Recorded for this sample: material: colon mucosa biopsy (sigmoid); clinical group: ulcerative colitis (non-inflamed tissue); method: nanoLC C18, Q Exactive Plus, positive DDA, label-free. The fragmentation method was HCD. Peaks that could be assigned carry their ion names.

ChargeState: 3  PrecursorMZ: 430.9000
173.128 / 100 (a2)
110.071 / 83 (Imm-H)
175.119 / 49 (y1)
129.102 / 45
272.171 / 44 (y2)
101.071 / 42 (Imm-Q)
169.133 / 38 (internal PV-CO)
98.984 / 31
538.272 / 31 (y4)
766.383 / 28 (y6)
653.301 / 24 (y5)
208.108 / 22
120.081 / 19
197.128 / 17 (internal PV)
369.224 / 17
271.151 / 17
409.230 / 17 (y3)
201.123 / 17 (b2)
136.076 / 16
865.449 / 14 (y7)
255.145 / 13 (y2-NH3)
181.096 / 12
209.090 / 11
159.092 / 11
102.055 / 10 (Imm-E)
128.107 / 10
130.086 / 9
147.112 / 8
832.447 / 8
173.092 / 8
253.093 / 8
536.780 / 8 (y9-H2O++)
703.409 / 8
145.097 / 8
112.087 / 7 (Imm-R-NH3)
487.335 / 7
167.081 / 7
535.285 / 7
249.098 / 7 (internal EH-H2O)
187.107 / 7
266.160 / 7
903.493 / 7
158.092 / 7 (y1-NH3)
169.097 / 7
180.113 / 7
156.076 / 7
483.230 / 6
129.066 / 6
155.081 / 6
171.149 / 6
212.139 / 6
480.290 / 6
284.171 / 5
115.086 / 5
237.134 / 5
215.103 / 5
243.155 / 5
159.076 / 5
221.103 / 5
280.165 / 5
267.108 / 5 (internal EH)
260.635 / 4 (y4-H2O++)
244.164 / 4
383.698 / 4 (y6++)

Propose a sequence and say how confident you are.
TVQPVLDEHPR
Est. probability: 0.99
Lower-ranked matches: n/a

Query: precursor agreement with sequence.
The error is +4.2 ppm relative to the theoretical m/z of 430.8982.

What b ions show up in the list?
b2.

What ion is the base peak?
The m/z 173.128 peak is a2, meaning the first 2 residues (TV), charge 1+, minus CO.

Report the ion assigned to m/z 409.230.
At m/z 409.230: y3, corresponding to the last 3 residues (HPR), charge 1+.